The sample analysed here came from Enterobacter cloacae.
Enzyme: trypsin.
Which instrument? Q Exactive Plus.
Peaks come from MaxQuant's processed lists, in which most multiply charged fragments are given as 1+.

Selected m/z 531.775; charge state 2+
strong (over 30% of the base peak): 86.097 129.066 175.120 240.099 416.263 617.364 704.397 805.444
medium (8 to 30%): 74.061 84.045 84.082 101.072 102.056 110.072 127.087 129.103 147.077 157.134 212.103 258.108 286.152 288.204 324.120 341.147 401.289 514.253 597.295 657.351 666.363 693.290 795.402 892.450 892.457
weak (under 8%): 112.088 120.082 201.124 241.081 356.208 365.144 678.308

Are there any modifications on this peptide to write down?
No modifications to list.

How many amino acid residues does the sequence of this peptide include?
9 residues long.

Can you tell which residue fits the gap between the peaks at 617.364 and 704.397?
With a residue mass of 87.032, serine (S) matches the gap of 87.033.

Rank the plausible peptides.
EQTSSELLR
Reliability: confident

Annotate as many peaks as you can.
74.061 -> Imm-T; 84.045 -> Imm-E-H2O; 86.097 -> Imm-L/I; 101.072 -> Imm-Q; 102.056 -> a1; 112.088 -> Imm-R-NH3; 175.120 -> y1; 240.099 -> b2-H2O; 241.081 -> b2-NH3; 258.108 -> b2; 288.204 -> y2; 341.147 -> b3-H2O; 401.289 -> y3; 617.364 -> y5; 704.397 -> y6; 805.444 -> y7

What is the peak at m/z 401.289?
The peak at m/z 401.289 comes from y3, that is, the last 3 residues (LLR), charge 1+.

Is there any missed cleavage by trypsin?
No site was missed.

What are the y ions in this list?
y1, y2, y3, y5, y6 and y7.

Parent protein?
Iron-sulfur cluster carrier protein (WP5S18C02_32660, A0A6S5K008), residues 68 to 76 (other genes whose proteins hold it: 5).